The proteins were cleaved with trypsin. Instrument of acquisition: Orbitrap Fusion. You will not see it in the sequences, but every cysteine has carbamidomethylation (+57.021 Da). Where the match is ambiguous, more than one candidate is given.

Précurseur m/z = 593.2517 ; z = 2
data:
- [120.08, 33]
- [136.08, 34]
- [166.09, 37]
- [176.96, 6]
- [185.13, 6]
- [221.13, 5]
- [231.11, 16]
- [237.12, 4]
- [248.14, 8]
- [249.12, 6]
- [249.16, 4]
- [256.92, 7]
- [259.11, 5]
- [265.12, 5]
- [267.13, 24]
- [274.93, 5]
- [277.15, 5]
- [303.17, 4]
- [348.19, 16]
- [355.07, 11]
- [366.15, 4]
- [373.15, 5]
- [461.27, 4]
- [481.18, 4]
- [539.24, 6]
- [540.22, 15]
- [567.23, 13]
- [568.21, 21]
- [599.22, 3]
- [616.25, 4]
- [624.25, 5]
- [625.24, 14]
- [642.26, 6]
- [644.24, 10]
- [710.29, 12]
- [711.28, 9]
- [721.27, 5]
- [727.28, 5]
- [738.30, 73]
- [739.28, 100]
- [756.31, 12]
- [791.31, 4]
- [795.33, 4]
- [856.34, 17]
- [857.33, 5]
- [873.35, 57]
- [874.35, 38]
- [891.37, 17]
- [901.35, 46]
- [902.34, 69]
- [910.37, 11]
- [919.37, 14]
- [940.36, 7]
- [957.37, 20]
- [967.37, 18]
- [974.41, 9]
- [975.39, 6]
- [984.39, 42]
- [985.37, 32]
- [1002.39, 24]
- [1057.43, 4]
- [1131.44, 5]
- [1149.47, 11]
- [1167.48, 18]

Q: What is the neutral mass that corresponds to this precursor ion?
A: 1184.489 Da, the result of (m/z minus 1.00728) times 2.

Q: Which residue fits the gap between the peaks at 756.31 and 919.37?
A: Taking the difference yields 163.06, in agreement with tyrosine (Y), residue mass 163.06.

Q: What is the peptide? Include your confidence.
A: QFDGHGNYTF
How sure: 99%

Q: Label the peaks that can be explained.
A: y1 at 166.09 | y2 at 267.13 | y8 at 910.37 | y9 at 1057.43 | b6 at 642.26 | b7 at 756.31 | b8 at 919.37 | y2-H2O at 249.12 | b2-NH3 at 259.11 | b3-H2O at 373.15 | b5-H2O at 567.23 | b5-NH3 at 568.21 | b6-H2O at 624.25 | b6-NH3 at 625.24 | b7-H2O at 738.30 | b7-NH3 at 739.28 | b8-H2O at 901.35 | b8-NH3 at 902.34 | a2 at 248.14 | a8 at 891.37 | int. YT-CO at 237.12 | int. YT at 265.12 | int. GHGN at 366.15 | imm(F) at 120.08 | imm(Y) at 136.08

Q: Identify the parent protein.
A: Large ribosomal subunit protein uL5 (rplE, A0A6N2SAU1), residues 122 to 131.

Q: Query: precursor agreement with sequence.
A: The theoretical value, m/z 593.2516, yields a relative error of +0.1 ppm.